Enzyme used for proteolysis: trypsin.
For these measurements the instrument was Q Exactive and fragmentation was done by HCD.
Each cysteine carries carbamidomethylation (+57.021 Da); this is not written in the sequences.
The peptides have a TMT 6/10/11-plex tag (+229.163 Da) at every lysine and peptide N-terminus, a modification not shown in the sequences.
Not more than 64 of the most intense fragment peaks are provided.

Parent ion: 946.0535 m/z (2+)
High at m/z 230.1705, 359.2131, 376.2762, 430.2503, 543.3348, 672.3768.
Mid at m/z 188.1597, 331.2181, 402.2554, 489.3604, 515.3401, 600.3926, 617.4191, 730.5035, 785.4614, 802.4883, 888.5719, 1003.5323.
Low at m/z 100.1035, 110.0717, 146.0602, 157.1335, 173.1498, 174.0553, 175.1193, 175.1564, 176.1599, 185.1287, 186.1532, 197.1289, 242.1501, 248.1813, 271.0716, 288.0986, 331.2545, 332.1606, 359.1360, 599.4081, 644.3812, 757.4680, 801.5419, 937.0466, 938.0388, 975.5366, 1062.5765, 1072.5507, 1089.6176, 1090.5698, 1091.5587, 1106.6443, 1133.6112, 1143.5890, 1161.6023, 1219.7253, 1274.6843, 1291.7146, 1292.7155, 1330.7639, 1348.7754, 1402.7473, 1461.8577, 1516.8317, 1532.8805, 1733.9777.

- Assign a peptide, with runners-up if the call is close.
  {"EALELW[+31.9898]SALQLK": "90%"}

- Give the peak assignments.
  157.1335: int. AL-CO
185.1287: int. AL
230.1705: whole tag
242.1501: int. LQ
331.2181: a1
332.1606: int. LW[+31.9898]
359.2131: b1
376.2762: y1
402.2554: a2
430.2503: b2
489.3604: y2
515.3401: a3
543.3348: b3
599.4081: y3-H2O
600.3926: y3-NH3
617.4191: y3
644.3812: a4
672.3768: b4
730.5035: y4
757.4680: a5
785.4614: b5
801.5419: y5
888.5719: y6
937.0466: parent-H2O(2+)
975.5366: a6
1003.5323: b6
1072.5507: b7-H2O
1089.6176: y7-NH3
1090.5698: b7
1106.6443: y7
1133.6112: a8
1143.5890: b8-H2O
1161.6023: b8
1219.7253: y8
1274.6843: b9
1330.7639: y9-H2O
1348.7754: y9
1402.7473: b10
1461.8577: y10
1532.8805: y11

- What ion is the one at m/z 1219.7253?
  The peak at m/z 1219.7253 comes from y8, that is, the last 8 residues (LWSALQLK), charge 1+.

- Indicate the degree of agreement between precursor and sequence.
  From the calculated m/z, 946.0507, an error of +3.0 ppm follows.

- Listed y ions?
  y1, y2, y3, y4, y5, y6, y7, y8, y9, y10 and y11.

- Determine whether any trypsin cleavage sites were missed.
  None.